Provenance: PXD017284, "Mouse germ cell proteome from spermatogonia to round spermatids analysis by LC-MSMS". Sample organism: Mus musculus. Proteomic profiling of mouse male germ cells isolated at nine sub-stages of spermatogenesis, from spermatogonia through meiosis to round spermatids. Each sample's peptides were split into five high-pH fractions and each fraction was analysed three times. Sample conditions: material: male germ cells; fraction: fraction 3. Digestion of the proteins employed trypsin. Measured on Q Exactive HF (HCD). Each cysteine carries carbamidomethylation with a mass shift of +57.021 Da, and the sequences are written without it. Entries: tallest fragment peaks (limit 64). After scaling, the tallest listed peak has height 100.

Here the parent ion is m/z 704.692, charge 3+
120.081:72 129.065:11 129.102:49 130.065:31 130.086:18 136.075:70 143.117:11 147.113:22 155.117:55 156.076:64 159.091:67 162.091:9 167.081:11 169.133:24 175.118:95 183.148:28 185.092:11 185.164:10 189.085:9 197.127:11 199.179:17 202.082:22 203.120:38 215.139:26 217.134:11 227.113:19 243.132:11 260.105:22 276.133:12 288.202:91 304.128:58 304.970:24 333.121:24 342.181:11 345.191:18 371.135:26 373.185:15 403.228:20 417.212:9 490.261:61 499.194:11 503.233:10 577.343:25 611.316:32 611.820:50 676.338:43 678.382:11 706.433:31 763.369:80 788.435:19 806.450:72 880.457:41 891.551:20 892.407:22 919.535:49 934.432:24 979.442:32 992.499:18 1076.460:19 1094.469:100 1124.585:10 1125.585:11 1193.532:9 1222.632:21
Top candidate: LLNHVTQLVDSESWSLDR
ID confidence: very high
Could also be: none
PTMs: none
Monoisotopic mass: 2111.0647 Da
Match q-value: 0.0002
Protein match: Sister chromatid cohesion protein DCC1 (DSCC1, Q14AI0)
Species: Mus musculus
Annotation: y1 = 175.12; y3 = 403.23; y4 = 490.26; y5 = 676.34; y6 = 763.37; y7 = 892.41; y8 = 979.44; y9 = 1094.47; y10 = 1193.53; b5 = 577.34; b7 = 806.45; b8 = 919.54; y6-H2O^2 = 373.19; y9-H2O = 1076.46; b7-H2O = 788.44; a2 = 199.18; immonium W = 159.09